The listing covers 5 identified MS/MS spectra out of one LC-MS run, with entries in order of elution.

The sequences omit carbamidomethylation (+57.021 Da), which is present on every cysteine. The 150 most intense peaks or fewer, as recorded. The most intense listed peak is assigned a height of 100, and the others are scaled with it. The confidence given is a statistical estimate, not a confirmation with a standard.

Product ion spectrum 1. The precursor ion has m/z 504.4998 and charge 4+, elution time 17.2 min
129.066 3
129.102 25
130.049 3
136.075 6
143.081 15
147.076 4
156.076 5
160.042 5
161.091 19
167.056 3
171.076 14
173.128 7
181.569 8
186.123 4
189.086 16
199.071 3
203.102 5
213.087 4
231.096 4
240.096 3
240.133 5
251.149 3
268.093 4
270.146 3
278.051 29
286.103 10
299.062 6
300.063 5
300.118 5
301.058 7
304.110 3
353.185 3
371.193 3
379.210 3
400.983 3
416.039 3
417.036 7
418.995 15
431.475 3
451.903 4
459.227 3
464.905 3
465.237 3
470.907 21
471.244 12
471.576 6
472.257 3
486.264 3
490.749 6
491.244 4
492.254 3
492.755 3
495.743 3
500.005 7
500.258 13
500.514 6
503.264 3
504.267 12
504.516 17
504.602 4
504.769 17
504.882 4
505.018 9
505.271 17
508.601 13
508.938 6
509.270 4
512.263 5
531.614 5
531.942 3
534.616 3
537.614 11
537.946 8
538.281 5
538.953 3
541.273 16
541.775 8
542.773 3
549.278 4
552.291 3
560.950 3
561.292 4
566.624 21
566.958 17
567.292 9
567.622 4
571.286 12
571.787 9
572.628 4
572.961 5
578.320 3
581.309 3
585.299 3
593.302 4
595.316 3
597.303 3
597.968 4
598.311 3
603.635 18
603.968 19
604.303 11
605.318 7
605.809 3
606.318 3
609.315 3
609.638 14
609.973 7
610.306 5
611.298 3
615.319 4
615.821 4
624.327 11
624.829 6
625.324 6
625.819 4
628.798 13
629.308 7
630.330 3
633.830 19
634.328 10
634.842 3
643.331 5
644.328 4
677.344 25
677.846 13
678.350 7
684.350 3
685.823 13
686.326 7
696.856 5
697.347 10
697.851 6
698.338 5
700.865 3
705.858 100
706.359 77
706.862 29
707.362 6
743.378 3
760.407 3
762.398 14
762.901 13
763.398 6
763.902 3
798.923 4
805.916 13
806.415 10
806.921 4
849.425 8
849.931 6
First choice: STESSIGSGKTSGSRTPGRY, 99%
Modified residues: none | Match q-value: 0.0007 | Species: Homo sapiens | Observed mass: 2013.970 Da
Labelled peaks: 492.254 is y4+, 593.302 is y5+, 490.749 is y9++, 541.273 is y10++, 605.318 is y11++, 633.830 is y12++, 677.344 is y13++, 451.903 is y13+++, 705.858 is y14++, 470.907 is y14+++, 762.398 is y15++, 508.601 is y15+++, 805.916 is y16++, 537.614 is y16+++, 849.425 is y17++, 566.624 is y17+++, 609.638 is y18+++, 189.086 is b2+, 696.856 is y14-H2O++, 697.347 is y14-NH3++, 171.076 is b2-H2O+, 300.118 is b3-H2O+, 161.091 is a2+, 186.123 is int. GK, 203.102 is int. TE-CO, 213.087 is int. TE-H2O, 231.096 is int. TE, 136.075 is imm Y, 471.244 is y14+++ M+1, 471.576 is y14+++ M+2, 508.938 is y15+++ M+1, 509.270 is y15+++ M+2, 537.946 is y16+++ M+1, 538.281 is y16+++ M+2, 541.775 is y10++ M+1, 566.958 is y17+++ M+1, 567.292 is y17+++ M+2, 567.622 is y17+++ M+3, 609.973 is y18+++ M+1, 610.306 is y18+++ M+2, 634.328 is y12++ M+1, 677.846 is y13++ M+1, 678.350 is y13++ M+2, 697.851 is y14-NH3++ M+1, 706.359 is y14++ M+1, 706.862 is y14++ M+2, 707.362 is y14++ M+3, 762.901 is y15++ M+1, 763.398 is y15++ M+2, 763.902 is y15++ M+3, 806.415 is y16++ M+1, 806.921 is y16++ M+2, 849.931 is y17++ M+1

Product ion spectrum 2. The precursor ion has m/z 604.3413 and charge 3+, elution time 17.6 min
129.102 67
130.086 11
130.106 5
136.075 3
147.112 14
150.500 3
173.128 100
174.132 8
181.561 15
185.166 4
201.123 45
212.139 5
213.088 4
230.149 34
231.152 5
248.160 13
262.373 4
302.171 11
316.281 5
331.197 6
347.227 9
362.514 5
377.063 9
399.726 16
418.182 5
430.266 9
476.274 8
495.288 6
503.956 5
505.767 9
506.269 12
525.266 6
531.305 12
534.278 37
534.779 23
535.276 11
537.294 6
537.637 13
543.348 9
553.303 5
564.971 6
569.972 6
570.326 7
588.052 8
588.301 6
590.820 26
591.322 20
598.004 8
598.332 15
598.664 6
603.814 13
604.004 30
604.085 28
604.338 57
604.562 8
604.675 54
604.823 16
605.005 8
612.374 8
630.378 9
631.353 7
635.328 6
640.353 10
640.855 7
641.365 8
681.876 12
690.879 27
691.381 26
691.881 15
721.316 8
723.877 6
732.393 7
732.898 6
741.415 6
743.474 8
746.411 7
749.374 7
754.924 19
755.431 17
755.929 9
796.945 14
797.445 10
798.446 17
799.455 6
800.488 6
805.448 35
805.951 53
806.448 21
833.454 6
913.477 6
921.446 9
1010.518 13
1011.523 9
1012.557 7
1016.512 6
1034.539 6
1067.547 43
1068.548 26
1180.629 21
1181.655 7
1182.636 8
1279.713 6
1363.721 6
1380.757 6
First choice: TVTKTVIGPDGHKEVTK with an M+1 precursor, 90%
Modified residues: none | Observed mass: 1810.002 Da (M+1 peak)
Labelled peaks: 147.112 is y1+, 248.160 is y2+, 347.227 is y3+, 476.274 is y4+, 741.415 is y6+, 798.446 is y7+, 399.726 is y7++, 913.477 is y8+, 1010.518 is y9+, 505.767 is y9++, 1067.547 is y10+, 534.278 is y10++, 1180.629 is y11+, 590.820 is y11++, 1279.713 is y12+, 640.353 is y12++, 1380.757 is y13+, 690.879 is y13++, 754.924 is y14++, 805.448 is y15++, 570.326 is y16+++, 201.123 is b2+, 302.171 is b3+, 430.266 is b4+, 630.378 is b6+, 743.474 is b7+, 800.488 is b8+, 1012.557 is b10+, 732.393 is b14++, 129.102 is y1-H2O+, 130.086 is y1-NH3+, 230.149 is y2-H2O+, 525.266 is y10-H2O++, 631.353 is y12-H2O++, 1363.721 is y13-NH3+, 681.876 is y13-H2O++, 746.411 is y14-NH3++, 796.945 is y15-NH3++, 612.374 is b6-H2O+, 723.877 is b14-NH3++, 173.128 is a2+, 598.004 is p-H2O+++, 598.332 is p-NH3+++, 604.004 is p+++, 213.088 is int. PD, 331.197 is int. TKT, 130.106 is y1-H2O+ M+1, 174.132 is a2+ M+1, 231.152 is y2-H2O+ M+1, 506.269 is y9++ M+1, 534.779 is y10++ M+1, 535.276 is y10++ M+2, 591.322 is y11++ M+1, 598.664 is p-NH3+++ M+1, 604.338 is p+++ M+1, 604.675 is p+++ M+2, 605.005 is p+++ M+3, 640.855 is y12++ M+1, 691.381 is y13++ M+1, 691.881 is y13++ M+2, 732.898 is b14++ M+1, 755.431 is y14++ M+1, 755.929 is y14++ M+2, 797.445 is y15-NH3++ M+1, 799.455 is y7+ M+1, 805.951 is y15++ M+1, 806.448 is y15++ M+2, 1011.523 is y9+ M+1, 1068.548 is y10+ M+1

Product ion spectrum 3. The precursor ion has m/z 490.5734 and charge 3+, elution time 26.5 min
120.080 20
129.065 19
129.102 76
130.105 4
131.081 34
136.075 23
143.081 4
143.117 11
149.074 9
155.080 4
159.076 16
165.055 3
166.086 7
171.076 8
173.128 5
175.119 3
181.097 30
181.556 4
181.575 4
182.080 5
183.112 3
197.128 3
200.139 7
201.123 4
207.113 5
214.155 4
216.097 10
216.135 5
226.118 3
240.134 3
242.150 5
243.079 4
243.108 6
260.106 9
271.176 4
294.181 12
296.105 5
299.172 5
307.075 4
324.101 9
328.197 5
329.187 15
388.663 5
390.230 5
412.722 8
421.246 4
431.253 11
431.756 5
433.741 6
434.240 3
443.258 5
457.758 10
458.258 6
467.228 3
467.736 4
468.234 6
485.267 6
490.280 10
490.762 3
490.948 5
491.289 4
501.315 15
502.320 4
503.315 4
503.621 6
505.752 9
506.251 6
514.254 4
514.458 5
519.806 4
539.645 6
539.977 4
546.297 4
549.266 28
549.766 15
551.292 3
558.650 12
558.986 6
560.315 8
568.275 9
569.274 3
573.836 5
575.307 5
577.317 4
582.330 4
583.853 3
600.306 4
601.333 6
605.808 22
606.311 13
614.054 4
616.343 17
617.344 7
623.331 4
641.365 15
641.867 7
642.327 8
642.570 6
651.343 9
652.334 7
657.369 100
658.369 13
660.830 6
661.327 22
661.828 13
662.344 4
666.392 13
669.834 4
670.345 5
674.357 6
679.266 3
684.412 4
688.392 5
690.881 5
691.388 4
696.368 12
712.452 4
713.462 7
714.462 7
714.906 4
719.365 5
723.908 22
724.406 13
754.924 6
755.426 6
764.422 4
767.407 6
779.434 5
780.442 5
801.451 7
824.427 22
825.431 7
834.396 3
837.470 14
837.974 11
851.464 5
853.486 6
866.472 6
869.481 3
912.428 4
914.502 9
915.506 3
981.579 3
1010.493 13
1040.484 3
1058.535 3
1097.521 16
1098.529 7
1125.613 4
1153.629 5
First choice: MQLSGEGAKTREY, 99%
Modified residues: none | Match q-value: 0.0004 | Species: Homo sapiens | Observed mass: 1468.698 Da
Labelled peaks: 182.080 is y1+, 467.228 is y3+, 568.275 is y4+, 696.368 is y5+, 767.407 is y6+, 824.427 is y7+, 412.722 is y7++, 1010.493 is y9+, 505.752 is y9++, 1097.521 is y10+, 549.266 is y10++, 605.808 is y11++, 669.834 is y12++, 260.106 is b2+, 468.234 is y8-H2O++, 660.830 is y12-H2O++, 661.327 is y12-NH3++, 243.079 is b2-NH3+, 136.075 is imm Y, 506.251 is y9++ M+1, 549.766 is y10++ M+1, 569.274 is y4+ M+1, 606.311 is y11++ M+1, 661.828 is y12-NH3++ M+1, 825.431 is y7+ M+1, 1098.529 is y10+ M+1

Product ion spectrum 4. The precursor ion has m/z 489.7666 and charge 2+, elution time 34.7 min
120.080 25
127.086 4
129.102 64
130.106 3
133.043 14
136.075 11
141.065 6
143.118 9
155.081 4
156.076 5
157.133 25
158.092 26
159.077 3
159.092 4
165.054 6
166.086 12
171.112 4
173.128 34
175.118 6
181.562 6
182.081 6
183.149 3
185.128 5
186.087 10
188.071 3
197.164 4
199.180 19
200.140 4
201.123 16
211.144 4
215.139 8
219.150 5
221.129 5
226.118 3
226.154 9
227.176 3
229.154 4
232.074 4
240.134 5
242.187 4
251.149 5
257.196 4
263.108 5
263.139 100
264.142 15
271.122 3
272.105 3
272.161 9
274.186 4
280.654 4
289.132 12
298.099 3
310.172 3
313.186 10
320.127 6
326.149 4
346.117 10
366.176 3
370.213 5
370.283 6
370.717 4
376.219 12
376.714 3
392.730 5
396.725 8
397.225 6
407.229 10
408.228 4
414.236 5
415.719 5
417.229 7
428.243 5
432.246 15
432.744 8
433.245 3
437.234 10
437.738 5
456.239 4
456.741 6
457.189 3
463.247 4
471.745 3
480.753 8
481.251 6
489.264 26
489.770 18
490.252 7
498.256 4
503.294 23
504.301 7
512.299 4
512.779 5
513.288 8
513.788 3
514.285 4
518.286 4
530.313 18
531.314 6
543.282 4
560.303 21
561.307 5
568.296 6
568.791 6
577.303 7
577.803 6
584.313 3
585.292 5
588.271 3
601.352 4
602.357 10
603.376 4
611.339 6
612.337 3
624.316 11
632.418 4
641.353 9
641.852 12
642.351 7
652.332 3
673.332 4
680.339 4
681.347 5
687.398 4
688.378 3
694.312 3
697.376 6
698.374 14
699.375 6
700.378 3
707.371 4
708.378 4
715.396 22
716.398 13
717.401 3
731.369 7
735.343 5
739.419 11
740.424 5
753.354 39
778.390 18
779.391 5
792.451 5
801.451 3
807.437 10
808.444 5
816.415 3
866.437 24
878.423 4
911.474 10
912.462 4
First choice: NACKKLPF with an M+1 precursor, 99%
Modified residues: only the fixed ones | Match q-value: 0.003 | Species: Homo sapiens | Observed mass: 977.519 Da (M+1 peak)
Labelled peaks: 166.086 is y1+, 263.139 is y2+, 376.219 is y3+, 632.418 is y5+, 792.451 is y6+, 396.725 is y6++, 432.246 is y7++, 186.087 is b2+, 346.117 is b3+, 715.396 is b6+, 457.189 is b4-NH3+, 585.292 is b5-NH3+, 697.376 is b6-H2O+, 698.374 is b6-NH3+, 158.092 is a2+, 687.398 is a6+, 480.753 is p-NH3++, 489.264 is p++, 370.283 is int. KKL, 417.229 is int. CKK, 530.313 is int. CKKL, 120.080 is imm F, 133.043 is imm C(cam), 264.142 is y2+ M+1, 397.225 is y6++ M+1, 432.744 is y7++ M+1, 433.245 is y7++ M+2, 481.251 is p-NH3++ M+1, 489.770 is p++ M+1, 531.314 is int. CKKL M+1, 699.375 is b6-NH3+ M+1, 700.378 is b6-NH3+ M+2, 716.398 is b6+ M+1, 717.401 is b6+ M+2

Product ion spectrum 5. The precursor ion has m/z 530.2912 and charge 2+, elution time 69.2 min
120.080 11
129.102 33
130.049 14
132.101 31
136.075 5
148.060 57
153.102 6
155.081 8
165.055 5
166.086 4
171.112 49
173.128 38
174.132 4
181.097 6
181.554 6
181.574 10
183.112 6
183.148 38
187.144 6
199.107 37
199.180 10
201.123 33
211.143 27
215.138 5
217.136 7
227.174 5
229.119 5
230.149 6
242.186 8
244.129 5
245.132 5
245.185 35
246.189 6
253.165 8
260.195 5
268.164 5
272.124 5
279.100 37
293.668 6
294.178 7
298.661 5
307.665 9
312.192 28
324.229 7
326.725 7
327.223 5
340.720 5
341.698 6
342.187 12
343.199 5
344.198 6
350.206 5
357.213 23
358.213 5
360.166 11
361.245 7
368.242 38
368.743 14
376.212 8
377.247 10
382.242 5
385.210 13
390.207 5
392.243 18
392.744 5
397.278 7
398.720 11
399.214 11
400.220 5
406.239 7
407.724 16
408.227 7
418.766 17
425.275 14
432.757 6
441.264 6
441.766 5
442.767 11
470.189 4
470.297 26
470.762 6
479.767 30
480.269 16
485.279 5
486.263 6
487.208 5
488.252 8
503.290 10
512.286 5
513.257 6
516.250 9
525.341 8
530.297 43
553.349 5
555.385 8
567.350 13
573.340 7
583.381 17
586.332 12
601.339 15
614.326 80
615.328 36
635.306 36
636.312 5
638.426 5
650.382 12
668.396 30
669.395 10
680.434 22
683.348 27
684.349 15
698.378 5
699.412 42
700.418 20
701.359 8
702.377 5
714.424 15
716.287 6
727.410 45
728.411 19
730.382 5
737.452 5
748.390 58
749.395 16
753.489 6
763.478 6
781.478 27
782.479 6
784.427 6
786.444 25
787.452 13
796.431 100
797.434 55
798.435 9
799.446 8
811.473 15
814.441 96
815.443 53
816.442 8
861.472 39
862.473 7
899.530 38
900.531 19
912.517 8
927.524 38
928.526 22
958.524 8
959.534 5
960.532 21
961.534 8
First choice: TPIIKDIME, 99%
Modified residues: none | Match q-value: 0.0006 | Species: Homo sapiens | Observed mass: 1058.568 Da
Labelled peaks: 148.060 is y1+, 279.100 is y2+, 635.306 is y5+, 748.390 is y6+, 861.472 is y7+, 958.524 is y8+, 479.767 is y8++, 199.107 is b2+, 312.192 is b3+, 425.275 is b4+, 668.396 is b6+, 781.478 is b7+, 912.517 is b8+, 130.049 is y1-H2O+, 730.382 is y6-H2O+, 470.762 is y8-H2O++, 181.097 is b2-H2O+, 294.178 is b3-H2O+, 650.382 is b6-H2O+, 763.478 is b7-H2O+, 382.242 is b7-H2O++, 171.112 is a2+, 397.278 is a4+, 753.489 is a7+, 324.229 is int. PII, 357.213 is int. IKD, 470.297 is int. IIKD, 488.252 is int. KDIM, 567.350 is int. PIIKD, 680.434 is int. PIIKDI, 358.213 is int. IKD M+1, 480.269 is y8++ M+1, 636.312 is y5+ M+1, 669.395 is b6+ M+1, 749.395 is y6+ M+1, 782.479 is b7+ M+1, 862.473 is y7+ M+1, 959.534 is y8+ M+1

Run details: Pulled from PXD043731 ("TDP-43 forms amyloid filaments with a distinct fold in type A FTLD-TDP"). Species of origin: Homo sapiens. enzyme=chymotrypsin. Fragmentation: HCD; instrument: Orbitrap Eclipse.